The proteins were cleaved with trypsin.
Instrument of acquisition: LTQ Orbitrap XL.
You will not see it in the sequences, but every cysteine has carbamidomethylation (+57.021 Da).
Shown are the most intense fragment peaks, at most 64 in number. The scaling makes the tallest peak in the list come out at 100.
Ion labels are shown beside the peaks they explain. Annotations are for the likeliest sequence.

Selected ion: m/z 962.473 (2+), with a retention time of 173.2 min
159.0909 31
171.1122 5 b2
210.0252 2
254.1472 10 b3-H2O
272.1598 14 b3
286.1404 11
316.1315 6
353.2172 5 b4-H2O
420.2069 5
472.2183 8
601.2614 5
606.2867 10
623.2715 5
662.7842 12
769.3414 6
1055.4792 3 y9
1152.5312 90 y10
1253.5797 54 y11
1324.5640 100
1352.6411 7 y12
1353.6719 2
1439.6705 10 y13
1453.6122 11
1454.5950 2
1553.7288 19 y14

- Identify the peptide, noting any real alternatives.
  GITVNSVTPGFIDTDMTR, secure
Apparently also in the isolation window: ADVWEPDEDVYWGSEK [z=2] - b3 286.1404, y4 420.2069, b4 472.2183, b5 601.2614, y5 606.2867, y11 1324.5640, y12 1453.6122